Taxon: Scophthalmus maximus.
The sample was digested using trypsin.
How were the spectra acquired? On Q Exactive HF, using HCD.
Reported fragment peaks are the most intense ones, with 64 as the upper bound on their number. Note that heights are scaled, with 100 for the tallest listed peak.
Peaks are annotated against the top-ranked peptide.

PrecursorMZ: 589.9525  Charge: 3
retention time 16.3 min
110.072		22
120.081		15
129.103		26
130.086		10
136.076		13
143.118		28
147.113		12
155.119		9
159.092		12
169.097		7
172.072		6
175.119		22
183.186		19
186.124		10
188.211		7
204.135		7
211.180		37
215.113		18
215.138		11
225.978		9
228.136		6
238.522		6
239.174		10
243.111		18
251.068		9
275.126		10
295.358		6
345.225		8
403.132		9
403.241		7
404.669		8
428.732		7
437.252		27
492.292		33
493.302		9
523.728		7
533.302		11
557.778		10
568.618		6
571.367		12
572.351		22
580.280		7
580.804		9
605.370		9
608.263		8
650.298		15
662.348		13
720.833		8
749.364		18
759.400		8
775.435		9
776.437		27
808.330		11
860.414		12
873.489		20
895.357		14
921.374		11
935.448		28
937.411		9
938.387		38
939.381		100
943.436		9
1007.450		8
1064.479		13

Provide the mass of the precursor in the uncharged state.
1766.836 Da, which is the difference m/z − 1.00728 multiplied by 3.

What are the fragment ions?
y(1) 175.119
y(3) 345.225
y(4) 492.292
y(5) 605.370
y(7) 776.437
y(8) 873.489
y(8)^2+ 437.252
b(2) 275.126
b(7) 808.330
b(7)^2+ 404.669
b(8) 895.357
y(7)-NH3 759.400
y(8)-NH3^2+ 428.732
imm(H) 110.072
imm(F) 120.081

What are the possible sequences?
#1 HHTTSEDSPGNIFVAR (confidence 99%)